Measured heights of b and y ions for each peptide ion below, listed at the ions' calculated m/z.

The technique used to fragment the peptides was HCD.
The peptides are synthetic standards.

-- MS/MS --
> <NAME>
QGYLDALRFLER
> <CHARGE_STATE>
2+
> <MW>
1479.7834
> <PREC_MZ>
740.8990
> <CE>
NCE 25
# m/e	Rel. Int.	annotation
175.119	0.499	y_1
186.087	0.031	b_2
304.162	0.021	y_2
349.151	0.078	b_3
417.246	0.031	y_3
417.253	0.031	y_6^2
452.772	1.000	y_7^2
462.235	0.019	b_4
510.285	0.043	y_8^2
564.314	0.091	y_4
566.827	0.031	y_9^2
577.262	0.179	b_5
648.359	0.062	y_10^2
653.843	0.041	b_11^2
676.870	0.042	y_11^2
761.383	0.019	b_7
904.536	0.220	y_7
917.484	0.040	b_8
1019.563	0.022	y_8
1306.679	0.307	b_11

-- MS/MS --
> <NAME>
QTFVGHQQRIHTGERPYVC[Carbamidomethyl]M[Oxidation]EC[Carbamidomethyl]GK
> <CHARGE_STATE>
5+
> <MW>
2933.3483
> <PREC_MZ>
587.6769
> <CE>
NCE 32
# m/e	Rel. Int.	annotation
147.113	0.356	y_1
204.134	0.552	y_2
230.114	0.187	b_2
364.165	0.598	y_3
493.208	0.234	y_4
533.272	0.176	b_5
670.310	0.128	y_16^3
670.331	0.128	b_6
712.996	0.371	y_17^3
751.315	0.278	y_12^2
755.682	1.000	y_18^3
801.369	0.190	y_19^3
801.839	0.240	y_13^2
814.723	0.172	b_20^3
820.376	0.800	y_20^3
853.398	0.245	y_21^3

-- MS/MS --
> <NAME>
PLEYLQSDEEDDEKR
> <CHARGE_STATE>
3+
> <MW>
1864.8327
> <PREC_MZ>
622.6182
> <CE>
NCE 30
# m/e	Rel. Int.	annotation
152.111	0.019	y_2^2
175.119	0.284	y_1
211.144	0.962	b_2
216.632	0.070	y_3^2
274.145	0.089	y_4^2
303.214	0.369	y_2
331.659	0.178	y_5^2
340.187	0.822	b_3
396.180	0.187	y_6^2
432.257	0.243	y_3
460.701	0.214	y_7^2
503.250	0.830	b_4
518.215	0.144	y_8^2
547.283	0.347	y_4
561.731	0.351	y_9^2
616.334	0.555	b_5
625.760	0.427	y_10^2
662.310	0.575	y_5
682.302	0.545	y_11^2
744.393	0.221	b_6
763.834	0.597	y_12^2
791.353	0.522	y_6
828.355	1.000	y_13^2
831.425	0.052	b_7
884.897	0.496	y_14^2
920.396	0.384	y_7
946.452	0.146	b_8
1035.422	0.311	y_8
1075.494	0.059	b_9
1122.455	0.804	y_9
1250.513	0.215	y_10
1363.597	0.085	y_11

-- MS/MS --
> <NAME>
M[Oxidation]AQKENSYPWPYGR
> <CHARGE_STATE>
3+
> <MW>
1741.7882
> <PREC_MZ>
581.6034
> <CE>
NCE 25
# m/e	Rel. Int.	annotation
175.119	0.008	y_1
219.080	0.025	b_2
232.140	0.005	y_2
246.632	0.065	y_4^2
339.672	0.006	y_5^2
347.138	0.039	b_3
359.663	0.020	b_6^2
388.198	0.451	y_6^2
395.204	0.008	y_3
403.179	0.111	b_7^2
469.730	0.040	y_7^2
475.233	0.019	b_4
484.711	0.034	b_8^2
492.257	0.721	y_4
533.237	0.026	b_9^2
570.267	0.007	y_9^2
604.276	0.024	b_5
678.336	0.141	y_5
698.836	0.008	y_11^2
718.319	0.035	b_6
775.389	1.000	y_6
805.351	0.251	b_7
938.452	0.010	y_7
968.414	0.168	b_8

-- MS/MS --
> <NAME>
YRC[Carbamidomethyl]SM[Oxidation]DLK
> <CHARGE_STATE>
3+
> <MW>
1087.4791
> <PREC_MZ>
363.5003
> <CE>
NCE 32
# m/e	Rel. Int.	annotation
147.113	1.000	y_1
260.197	0.512	y_2
320.172	0.249	b_2
375.224	0.140	y_3
480.202	0.113	b_3
567.234	0.164	b_4

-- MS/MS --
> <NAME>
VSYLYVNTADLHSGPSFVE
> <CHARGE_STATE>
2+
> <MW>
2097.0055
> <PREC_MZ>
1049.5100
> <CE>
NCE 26
# m/e	Rel. Int.	annotation
148.060	0.018	y_1
187.108	0.041	b_2
247.129	0.088	y_2
350.171	0.673	b_3
394.197	0.044	y_3
463.255	0.479	b_4
578.282	0.109	y_5
626.318	0.511	b_5
635.304	0.060	y_6
687.320	0.015	y_13^2
722.336	0.136	y_7
725.387	0.207	b_6
736.854	0.020	y_14^2
818.386	0.026	y_15^2
839.430	0.077	b_7
852.915	0.028	b_16^2
859.394	0.304	y_8
874.928	0.055	y_16^2
926.449	0.028	b_17^2
940.477	0.096	b_8
956.460	0.026	y_17^2
972.479	0.288	y_9
975.983	0.039	b_18^2
1011.515	0.052	b_9
1087.505	0.320	y_10
1126.542	0.033	b_10
1158.543	0.363	y_11
1239.626	0.017	b_11
1259.590	0.373	y_12
1373.633	1.000	y_13
1376.684	0.037	b_12
1463.717	0.024	b_13
1472.702	0.688	y_14
1520.738	0.054	b_14
1635.765	0.528	y_15
1748.849	0.070	y_16
1851.891	0.018	b_17

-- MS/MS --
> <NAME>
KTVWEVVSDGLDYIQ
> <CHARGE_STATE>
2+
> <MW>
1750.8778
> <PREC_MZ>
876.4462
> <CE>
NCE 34
# m/e	Rel. Int.	annotation
147.076	0.996	y_1
260.160	0.321	y_2
644.340	0.335	b_5
743.409	0.604	b_6
842.477	0.713	b_7
929.509	0.267	b_8
1101.557	0.312	b_10
1329.668	1.000	b_12
1492.732	0.308	b_13

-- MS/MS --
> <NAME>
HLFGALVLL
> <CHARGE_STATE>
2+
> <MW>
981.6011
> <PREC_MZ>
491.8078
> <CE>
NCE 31
# m/e	Rel. Int.	annotation
132.102	0.215	y_1
245.186	0.345	y_2
251.150	0.202	b_2
398.219	0.048	b_3
455.240	0.031	b_4
526.277	0.350	b_5
639.361	1.000	b_6
738.430	0.724	b_7
851.514	0.051	b_8

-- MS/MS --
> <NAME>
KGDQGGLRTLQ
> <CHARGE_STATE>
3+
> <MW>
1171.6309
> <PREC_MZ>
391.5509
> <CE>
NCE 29
# m/e	Rel. Int.	annotation
147.076	1.000	y_1
186.124	0.063	b_2
215.108	0.133	b_4^2
243.619	0.063	b_5^2
260.160	0.038	y_2
301.151	0.328	b_3
406.722	0.170	b_8^2
429.209	0.097	b_4
457.246	0.453	b_9^2
486.231	0.104	b_5
513.788	0.501	b_10^2
517.309	0.169	y_4
543.252	0.086	b_6
630.393	0.121	y_5
687.415	0.077	y_6
744.436	0.144	y_7

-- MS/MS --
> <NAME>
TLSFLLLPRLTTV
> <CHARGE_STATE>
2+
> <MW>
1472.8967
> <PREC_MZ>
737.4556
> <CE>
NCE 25
# m/e	Rel. Int.	annotation
118.086	0.010	y_1
215.139	0.264	b_2
219.134	0.068	y_2
302.171	0.128	b_3
320.182	0.012	y_3
449.239	0.089	b_4
513.340	0.014	y_9^2
521.326	0.005	b_9^2
562.324	0.138	b_5
577.868	0.005	b_10^2
586.874	0.006	y_10^2
589.367	0.023	y_5
628.392	0.007	b_11^2
630.390	0.033	y_11^2
675.408	0.125	b_6
678.916	0.010	b_12^2
686.420	1.000	y_6
788.492	0.050	b_7
799.504	0.519	y_7
912.588	0.563	y_8
1025.672	0.212	y_9
1041.646	0.018	b_9
1154.730	0.017	b_10
1172.740	0.088	y_10
1255.777	0.041	b_11
1259.772	0.217	y_11
1356.825	0.003	b_12

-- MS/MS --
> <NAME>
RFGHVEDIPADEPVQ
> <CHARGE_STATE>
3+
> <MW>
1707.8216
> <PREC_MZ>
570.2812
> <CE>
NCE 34
# m/e	Rel. Int.	annotation
147.076	1.000	y_1
246.145	0.072	y_2
249.632	0.023	b_4^2
299.166	0.036	b_5^2
304.177	0.014	b_2
343.198	0.183	y_3
361.198	0.017	b_3
363.688	0.065	b_6^2
421.201	0.893	b_7^2
477.743	0.445	b_8^2
498.257	0.132	b_4
526.270	0.208	b_9^2
561.788	0.142	b_10^2
597.326	0.100	b_5
619.302	0.551	b_11^2
674.823	0.026	y_12^2
683.823	0.230	b_12^2
726.368	0.097	b_6
732.349	0.026	b_13^2
755.357	0.018	y_7
841.395	0.879	b_7
954.479	0.942	b_8
1122.569	0.066	b_10
1237.596	0.135	b_11
1366.639	0.115	b_12